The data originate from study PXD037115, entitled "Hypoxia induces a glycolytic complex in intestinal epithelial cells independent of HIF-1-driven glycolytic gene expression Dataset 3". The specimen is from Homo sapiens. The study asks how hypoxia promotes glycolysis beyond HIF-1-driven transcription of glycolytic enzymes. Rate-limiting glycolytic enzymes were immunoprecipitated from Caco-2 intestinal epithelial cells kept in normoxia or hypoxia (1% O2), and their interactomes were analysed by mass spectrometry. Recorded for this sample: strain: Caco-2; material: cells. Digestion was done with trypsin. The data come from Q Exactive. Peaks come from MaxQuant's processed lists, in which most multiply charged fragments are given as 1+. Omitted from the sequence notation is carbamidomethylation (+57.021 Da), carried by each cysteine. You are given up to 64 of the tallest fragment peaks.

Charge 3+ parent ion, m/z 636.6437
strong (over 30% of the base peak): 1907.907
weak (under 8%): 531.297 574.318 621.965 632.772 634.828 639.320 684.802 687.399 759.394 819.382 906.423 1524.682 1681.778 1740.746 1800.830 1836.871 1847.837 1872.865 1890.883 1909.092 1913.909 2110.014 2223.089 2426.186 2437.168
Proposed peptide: ANLQIDQINTDLNLER with a calcium ion in place of two protons (+37.947 Da); the site is not settled
Match confidence: uncertain
Measured neutral mass: 1906.909 Da
Interpreted peaks:
| m/z | ion |
|---|---|
| 531.297 | y4 |
| 684.802 | y11(2+) |
| 759.394 | y6 |
| 1836.871 | y15 |
| 1907.907 | precursor |